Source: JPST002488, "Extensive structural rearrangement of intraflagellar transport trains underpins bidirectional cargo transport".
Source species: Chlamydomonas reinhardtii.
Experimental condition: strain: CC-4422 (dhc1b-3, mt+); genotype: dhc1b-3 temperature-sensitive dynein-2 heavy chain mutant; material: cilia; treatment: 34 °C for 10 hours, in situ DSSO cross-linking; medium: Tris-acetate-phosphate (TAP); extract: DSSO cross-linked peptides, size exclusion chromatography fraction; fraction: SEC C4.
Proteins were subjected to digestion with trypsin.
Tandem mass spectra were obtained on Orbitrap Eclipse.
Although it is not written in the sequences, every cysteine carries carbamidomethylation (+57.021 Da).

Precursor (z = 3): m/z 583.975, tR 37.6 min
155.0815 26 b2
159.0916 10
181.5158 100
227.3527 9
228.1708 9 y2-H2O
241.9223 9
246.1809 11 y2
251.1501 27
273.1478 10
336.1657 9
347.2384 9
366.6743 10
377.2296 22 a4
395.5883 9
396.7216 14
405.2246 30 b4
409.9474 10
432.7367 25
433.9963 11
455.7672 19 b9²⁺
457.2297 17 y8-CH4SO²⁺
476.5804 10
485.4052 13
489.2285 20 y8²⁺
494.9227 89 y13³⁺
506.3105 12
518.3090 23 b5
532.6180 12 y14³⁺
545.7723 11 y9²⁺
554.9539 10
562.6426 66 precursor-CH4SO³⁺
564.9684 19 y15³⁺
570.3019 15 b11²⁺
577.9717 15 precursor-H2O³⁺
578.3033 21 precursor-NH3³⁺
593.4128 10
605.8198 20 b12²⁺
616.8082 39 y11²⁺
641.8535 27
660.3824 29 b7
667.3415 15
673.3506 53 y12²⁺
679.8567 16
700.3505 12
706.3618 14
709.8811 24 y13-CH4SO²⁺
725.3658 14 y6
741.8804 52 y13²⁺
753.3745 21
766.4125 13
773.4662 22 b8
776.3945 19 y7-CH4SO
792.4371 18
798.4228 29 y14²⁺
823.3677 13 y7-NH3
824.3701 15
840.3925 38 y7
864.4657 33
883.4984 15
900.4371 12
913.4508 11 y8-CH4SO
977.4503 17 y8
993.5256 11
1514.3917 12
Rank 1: GPLHLAALHDNAFM(ox)VK
Confidence: 0.99
Other candidates: -
Calculated mass: 1748.9032 Da; Matched intensity: 59%; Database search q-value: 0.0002; Protein: Flagellar associated protein (CHLRE_14g614850v5, A0A2K3CXH6); Position in protein: 525-540; Taxon: Chlamydomonas reinhardtii; Precursor neutral mass: 1748.903 Da; Order not fixed by the main ion series: F13-M14, V15-K16